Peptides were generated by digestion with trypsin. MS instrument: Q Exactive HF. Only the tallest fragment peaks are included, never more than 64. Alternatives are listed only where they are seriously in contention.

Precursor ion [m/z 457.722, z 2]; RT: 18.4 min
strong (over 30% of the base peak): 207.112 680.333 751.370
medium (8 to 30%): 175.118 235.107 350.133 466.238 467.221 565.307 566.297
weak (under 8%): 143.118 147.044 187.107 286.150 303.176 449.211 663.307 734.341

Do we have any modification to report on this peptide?
Yes. On the peptide: deamidation on N3.

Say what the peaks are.
175.118,y1 +R
303.176,y2 +Q
466.238,y3 +Y
565.307,y4 +V
680.333,y5 +N[+0.9840]
751.370,y6 +A
235.107,b2 +YA
350.133,b3 +N[+0.9840]
286.150,y2-NH3
663.307,y5-NH3
734.341,y6-NH3
207.112,a2

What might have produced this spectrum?
YAN[+0.9840]VYQR
Chance of being right: 99%
Next best: nothing close

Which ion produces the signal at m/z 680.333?
Peak m/z 680.333 -> y5: the last 5 residues (NVYQR), charge 1+.

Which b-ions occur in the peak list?
b2 and b3.